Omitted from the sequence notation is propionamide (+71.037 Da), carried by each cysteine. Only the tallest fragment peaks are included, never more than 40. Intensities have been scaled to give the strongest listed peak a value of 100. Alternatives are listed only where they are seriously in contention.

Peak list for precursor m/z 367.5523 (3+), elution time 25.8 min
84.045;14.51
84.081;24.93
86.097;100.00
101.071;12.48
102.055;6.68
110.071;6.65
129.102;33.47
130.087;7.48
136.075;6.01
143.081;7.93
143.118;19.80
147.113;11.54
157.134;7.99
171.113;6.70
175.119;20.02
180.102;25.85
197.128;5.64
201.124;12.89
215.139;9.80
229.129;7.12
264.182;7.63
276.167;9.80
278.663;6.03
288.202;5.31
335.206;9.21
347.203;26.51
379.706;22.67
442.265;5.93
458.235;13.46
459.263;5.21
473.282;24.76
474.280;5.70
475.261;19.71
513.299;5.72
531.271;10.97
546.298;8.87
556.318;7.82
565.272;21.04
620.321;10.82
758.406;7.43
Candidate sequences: {"IKEALAQATR": 0.99}
Modified residues: none
Chemical formula: C47H85N15O15
Theoretical neutral mass: 1099.6350 Da
Mass error: +0.1 ppm
Matched intensity: 46%
Cleavages seen: 6 of 9
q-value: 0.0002
Source protein: Cadherin related family member 2 (CDHR2, A0ABI0NJ88)
Location: 1147-1156
Order not shown by the fragments: I1-A4
What each peak is:
| m/z | ion |
|---|---|
| 86.097 | L/I immonium |
| 347.203 | y3 |
| 84.081 | K-NH3 immonium |
| 175.119 | y1 |
| 475.261 | y4 |
| 84.045 | E-H2O immonium |
| 458.235 | y4-NH3 |
| 101.071 | Q immonium |
| 276.167 | y2 |
| 546.298 | y5 |
| 229.129 | y4-H2O++ |
| 102.055 | E immonium |
| 442.265 | b4 |

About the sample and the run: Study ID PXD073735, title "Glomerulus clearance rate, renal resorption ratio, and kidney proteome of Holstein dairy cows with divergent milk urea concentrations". The biological source of the sample is Bos taurus. Conditions of this sample: strain: German Holstein; material: kidney cortex and medulla; medium: total mixed ration, 15% crude protein. The protein sample was treated with trypsin for digestion. Tandem mass spectra were obtained on Q Exactive HF.